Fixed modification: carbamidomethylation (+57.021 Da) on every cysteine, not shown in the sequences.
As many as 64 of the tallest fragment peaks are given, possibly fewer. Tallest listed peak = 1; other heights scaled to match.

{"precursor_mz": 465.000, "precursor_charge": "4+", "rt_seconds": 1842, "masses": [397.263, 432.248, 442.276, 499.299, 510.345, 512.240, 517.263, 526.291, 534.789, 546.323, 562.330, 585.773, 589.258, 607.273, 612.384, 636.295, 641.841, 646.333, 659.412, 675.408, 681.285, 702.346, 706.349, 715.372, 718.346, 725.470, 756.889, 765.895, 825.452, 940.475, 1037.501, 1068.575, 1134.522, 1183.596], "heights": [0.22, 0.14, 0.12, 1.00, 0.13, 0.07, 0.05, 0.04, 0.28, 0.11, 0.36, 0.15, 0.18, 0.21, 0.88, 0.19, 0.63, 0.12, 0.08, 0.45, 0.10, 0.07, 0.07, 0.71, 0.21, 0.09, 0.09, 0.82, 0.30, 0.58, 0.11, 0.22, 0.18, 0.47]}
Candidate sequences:
* INVTFVDKDGEEIHIK 0.99
Elemental formula: C83H133N21O27; Monoisotopic mass: 1855.9680 Da; Cleavages seen: 9 of 15; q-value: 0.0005; Measured neutral mass: 1855.971 Da; Order not fixed by the main ion series: I1-V3, G10-E12, H14-K16
Peaks accounted for: y3 397.263, y4 510.345, y9++ 534.789, y11++ 641.841, y12++ 715.372, y13-H2O++ 756.889, y13++ 765.895, y7 825.452, y8 940.475, y9 1068.575, y10 1183.596

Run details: Organism(s): Arabidopsis thaliana. Sample details: strain: Col-0; time: 2.5 weeks growth; medium: soil, 16 hour photoperiod. The peptides come from proteins digested with trypsin. Analysis was carried out on Q Exactive.